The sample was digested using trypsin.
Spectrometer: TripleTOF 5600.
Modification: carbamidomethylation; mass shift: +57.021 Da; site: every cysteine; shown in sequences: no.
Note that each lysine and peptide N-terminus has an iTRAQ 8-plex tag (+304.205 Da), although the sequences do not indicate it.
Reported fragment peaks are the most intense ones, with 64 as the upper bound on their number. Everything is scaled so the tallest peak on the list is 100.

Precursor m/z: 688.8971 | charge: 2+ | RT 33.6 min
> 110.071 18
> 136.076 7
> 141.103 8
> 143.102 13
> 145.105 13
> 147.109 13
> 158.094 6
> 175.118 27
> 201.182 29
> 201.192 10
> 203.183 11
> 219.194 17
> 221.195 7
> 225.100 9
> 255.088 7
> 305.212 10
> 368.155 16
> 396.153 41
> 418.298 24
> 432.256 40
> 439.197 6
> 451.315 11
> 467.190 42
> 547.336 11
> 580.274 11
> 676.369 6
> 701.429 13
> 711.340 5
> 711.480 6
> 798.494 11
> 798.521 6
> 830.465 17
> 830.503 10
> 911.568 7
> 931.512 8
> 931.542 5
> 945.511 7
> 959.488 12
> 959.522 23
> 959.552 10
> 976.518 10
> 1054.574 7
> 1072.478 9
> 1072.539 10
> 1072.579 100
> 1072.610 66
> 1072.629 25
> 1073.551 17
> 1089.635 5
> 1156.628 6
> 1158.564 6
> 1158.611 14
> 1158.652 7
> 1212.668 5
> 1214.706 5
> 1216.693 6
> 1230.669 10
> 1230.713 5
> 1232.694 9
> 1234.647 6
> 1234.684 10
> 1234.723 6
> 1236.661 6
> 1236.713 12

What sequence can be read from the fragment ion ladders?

The precursor has m/z 688.8971 and charge 2+, which gives a neutral mass of 1375.780 Da.

Here is the y series, read from the C-terminus and starting from water plus a proton (19.018):
y1 175.118: +156.100 = R
y(n) 701.429: +526.311 = a gap, not read here
y(n) 830.465: +129.036 = E
y(n) 959.522: +129.057 = E
Difference between MH+ and the last y ion: 417.26 = L/I with the terminal +304.21

The b ladder begins at 1.007 (a proton) and is read from the N-terminus:
b1 418.298: +417.291 = L/I with the terminal +304.21
b2 547.336: +129.038 = E
b3 676.369: +129.033 = E
b(n) 976.518: +300.149 = a gap, not read here
The last b ion falls 382.26 short of MH+ minus water, which corresponds to a gap, not read here

From b 976.518, y 175.118 and the neutral mass: 226.16 = a mass that would fit L/I + L/I

From these steps alone: LEE<300.149><226.16>R. Each L may be isoleucine.

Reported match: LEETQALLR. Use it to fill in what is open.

300.149: TQA, 300.143 by calculation
226.16: LL, 226.168 by calculation
The whole peptide comes to 1375.798 Da, against 1375.780 measured.

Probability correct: 90%
Marked peaks:
y1: 175.118
y6: 701.429
y7: 830.465
y8: 959.522
b1: 418.298
b2: 547.336
b3: 676.369
b6: 976.518
y1-NH3: 158.094
b6-NH3: 959.488
b7-NH3: 1072.579
cleaved tag: 305.212